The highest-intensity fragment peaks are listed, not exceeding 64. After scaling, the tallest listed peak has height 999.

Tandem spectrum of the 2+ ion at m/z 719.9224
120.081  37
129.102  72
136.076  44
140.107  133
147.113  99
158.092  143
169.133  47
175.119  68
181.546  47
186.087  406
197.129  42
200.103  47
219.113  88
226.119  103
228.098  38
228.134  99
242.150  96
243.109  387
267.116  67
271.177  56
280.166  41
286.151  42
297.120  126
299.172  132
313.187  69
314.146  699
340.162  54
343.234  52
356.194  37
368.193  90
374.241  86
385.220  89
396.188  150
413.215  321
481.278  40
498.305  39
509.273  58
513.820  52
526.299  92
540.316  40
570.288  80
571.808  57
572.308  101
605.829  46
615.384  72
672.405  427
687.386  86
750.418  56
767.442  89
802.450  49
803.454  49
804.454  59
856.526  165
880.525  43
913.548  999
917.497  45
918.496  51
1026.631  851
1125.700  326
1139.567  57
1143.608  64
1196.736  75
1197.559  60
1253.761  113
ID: NAGAVIGK[Propionyl]GGK[Propionyl]NIK
Confidence: 90%
Modifications: propionylation on K8 and propionylation on K11 | Theoretical neutral mass: 1437.8304 Da | Mass error: -0.1 ppm | Explained intensity: 77% | Cleavages seen: 10 of 13 | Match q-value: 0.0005 | Protein match: Heterogeneous nuclear ribonucleoprotein K (HNRNPK, P61978) | Residues: 53-66 | Observed mass: 1437.830 Da | Order not shown by the fragments: N1-A2, G10-K11, N12-I13
Explained peaks: 147.113 = y1; 374.241 = y3; 615.384 = y5; 672.405 = y6; 856.526 = y7; 913.548 = y8; 1026.631 = y9; 513.820 = y9^2+; 1125.700 = y10; 1196.736 = y11; 1253.761 = y12; 186.087 = b2; 243.109 = b3; 314.146 = b4; 413.215 = b5; 526.299 = b6; 767.442 = b8; 129.102 = y1-H2O; 297.120 = b4-NH3; 396.188 = b5-NH3; 509.273 = b6-NH3; 750.418 = b8-NH3; 158.092 = a2; 286.151 = a4; 385.220 = a5; 498.305 = a6; 200.103 = AGA internal; 228.134 = NI internal; 242.150 = GK[Propionyl] internal; 271.177 = K[Propionyl]N-CO internal; 299.172 = K[Propionyl]N internal; 356.194 = GK[Propionyl]N internal

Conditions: The study covers Escherichia coli and Homo sapiens. Sample conditions: strain: A549; material: cells; treatment: 4% formaldehyde fixation; dose: 1 mM labeling reagent; time: 30 min labeling; medium: Ham's F-12K with 10% FBS. The peptides come from proteins digested with trypsin. Acquired on Orbitrap Eclipse with HCD.